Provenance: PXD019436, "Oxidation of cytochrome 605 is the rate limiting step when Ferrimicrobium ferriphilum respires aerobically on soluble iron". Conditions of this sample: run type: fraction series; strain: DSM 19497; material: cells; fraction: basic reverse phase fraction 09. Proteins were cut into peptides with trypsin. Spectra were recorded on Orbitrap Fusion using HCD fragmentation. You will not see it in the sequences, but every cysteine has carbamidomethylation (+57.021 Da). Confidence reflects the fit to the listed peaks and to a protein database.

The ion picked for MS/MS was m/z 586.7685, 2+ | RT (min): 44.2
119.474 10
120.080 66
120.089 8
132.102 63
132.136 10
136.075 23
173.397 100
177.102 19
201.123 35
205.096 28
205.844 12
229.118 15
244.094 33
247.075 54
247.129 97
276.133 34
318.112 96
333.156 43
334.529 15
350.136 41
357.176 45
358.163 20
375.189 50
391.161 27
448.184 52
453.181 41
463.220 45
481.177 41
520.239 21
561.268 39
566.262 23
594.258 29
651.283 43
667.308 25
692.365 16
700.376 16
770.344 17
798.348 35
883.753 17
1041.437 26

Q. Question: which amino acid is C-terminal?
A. It is leucine or isoleucine (L/I).

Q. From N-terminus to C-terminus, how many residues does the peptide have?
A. Residue count: 10.

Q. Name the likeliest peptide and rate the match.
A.
1) MDAYLGFQDL	firm, 99%

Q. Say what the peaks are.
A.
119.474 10 ?
120.080 66 Imm-F
120.089 8 ?
132.102 63 y1
132.136 10 ?
136.075 23 Imm-Y
173.397 100 ?
177.102 19 internal GF-CO
201.123 35 ?
205.096 28 internal GF
205.844 12 ?
229.118 15 y2-H2O
244.094 33 internal QD
247.075 54 b2
247.129 97 y2
276.133 34 internal FQ
318.112 96 b3
333.156 43 internal GFQ
334.529 15 ?
350.136 41 internal DAY
357.176 45 y3-H2O
358.163 20 y3-NH3
375.189 50 y3
391.161 27 internal FQD
448.184 52 internal GFQD
453.181 41 a4
463.220 45 internal DAYL
481.177 41 b4
520.239 21 ?
561.268 39 y5-H2O
566.262 23 a5
594.258 29 b5
651.283 43 b6
667.308 25 ?
692.365 16 y6
700.376 16 ?
770.344 17 ?
798.348 35 b7
883.753 17 ?
1041.437 26 b9

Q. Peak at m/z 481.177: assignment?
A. m/z 481.177, ion b4, the first 4 residues (MDAY), charge 1+.